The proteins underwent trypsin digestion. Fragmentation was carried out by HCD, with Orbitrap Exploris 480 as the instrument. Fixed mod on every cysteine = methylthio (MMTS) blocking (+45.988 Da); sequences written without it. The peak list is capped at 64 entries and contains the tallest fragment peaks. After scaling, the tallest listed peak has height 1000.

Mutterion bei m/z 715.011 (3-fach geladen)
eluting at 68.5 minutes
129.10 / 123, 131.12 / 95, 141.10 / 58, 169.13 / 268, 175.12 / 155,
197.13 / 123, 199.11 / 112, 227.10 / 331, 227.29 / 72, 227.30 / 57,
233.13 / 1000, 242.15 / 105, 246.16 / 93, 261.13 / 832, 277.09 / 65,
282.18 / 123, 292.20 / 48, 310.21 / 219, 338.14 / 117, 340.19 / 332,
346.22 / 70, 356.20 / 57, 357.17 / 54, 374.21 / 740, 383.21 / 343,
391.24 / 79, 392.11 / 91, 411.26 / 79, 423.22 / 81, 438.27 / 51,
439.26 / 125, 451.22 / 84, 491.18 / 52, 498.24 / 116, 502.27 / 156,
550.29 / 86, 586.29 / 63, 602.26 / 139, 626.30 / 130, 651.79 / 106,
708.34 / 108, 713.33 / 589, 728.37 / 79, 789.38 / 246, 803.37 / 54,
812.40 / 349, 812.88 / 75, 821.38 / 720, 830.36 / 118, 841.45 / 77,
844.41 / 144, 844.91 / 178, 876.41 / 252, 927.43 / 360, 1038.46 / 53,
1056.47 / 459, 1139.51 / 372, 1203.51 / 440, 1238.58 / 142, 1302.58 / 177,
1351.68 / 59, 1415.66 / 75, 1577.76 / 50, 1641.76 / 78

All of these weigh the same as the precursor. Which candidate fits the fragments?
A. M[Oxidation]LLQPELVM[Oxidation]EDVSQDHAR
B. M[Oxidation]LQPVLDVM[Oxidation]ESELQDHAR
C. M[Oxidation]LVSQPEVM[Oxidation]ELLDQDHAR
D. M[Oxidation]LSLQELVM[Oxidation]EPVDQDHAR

It's A: M[Oxidation]LLQPELVM[Oxidation]EDVSQDHAR.

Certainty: 99%
Ion assignments:
175.12 y1
197.13 b2-64
199.11 internal PE-28
227.10 internal PE
233.13 a2
242.15 internal LQ
246.16 y2
261.13 b2
277.09 internal M[Oxidation]E
310.21 b3-64
340.19 internal PEL
346.22 a3
356.20 b3-18
357.17 y6(2+)
374.21 b3
383.21 y3
392.11 internal M[Oxidation]ED
438.27 b4-64
439.26 internal PELV
491.18 internal VM[Oxidation]ED
498.24 y4
502.27 b4
586.29 internal PELVM[Oxidation]
602.26 y10(2+)
626.30 y5
651.79 y11(2+)
708.34 y12(2+)
713.33 y6
728.37 b6
789.38 y14-64(2+)
812.40 y7
812.88 y14-17(2+)
821.38 y14(2+)
841.45 b7
876.41 y15-18(2+)
927.43 y8
1038.46 y9-18
1056.47 y9
1139.51 y10-64
1203.51 y10
1238.58 y11-64
1302.58 y11
1415.66 y12
1577.76 y14-64
1641.76 y14